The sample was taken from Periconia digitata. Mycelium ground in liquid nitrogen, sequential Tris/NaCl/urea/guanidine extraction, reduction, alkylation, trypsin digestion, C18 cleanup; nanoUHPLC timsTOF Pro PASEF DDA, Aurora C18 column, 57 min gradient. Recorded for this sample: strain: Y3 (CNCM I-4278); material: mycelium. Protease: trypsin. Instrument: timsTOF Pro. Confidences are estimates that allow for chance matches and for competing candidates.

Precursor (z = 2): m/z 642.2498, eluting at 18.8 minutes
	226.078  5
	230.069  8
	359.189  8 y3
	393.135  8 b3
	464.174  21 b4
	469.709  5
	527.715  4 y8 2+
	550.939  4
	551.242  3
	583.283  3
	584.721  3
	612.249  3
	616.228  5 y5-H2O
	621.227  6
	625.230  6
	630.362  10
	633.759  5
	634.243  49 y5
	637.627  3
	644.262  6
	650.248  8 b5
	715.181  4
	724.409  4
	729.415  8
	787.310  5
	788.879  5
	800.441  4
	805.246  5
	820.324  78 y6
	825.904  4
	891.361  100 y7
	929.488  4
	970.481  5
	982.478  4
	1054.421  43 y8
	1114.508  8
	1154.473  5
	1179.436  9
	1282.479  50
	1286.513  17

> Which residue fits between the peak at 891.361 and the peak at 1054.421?
Delta = 163.060; match: tyrosine (Y) (residue mass 163.063).

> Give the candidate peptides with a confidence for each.
NDYAWC[+57.0215]DPDK
Reliability: secure

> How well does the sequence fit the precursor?
The theoretical value, m/z 642.2535, yields a relative error of -5.8 ppm.

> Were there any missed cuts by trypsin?
Count: 0.

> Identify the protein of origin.
1,3-beta-glucanosyltransferase (PDIGIT_LOCUS5878, A0A9W4UDD3), residues 230 to 239.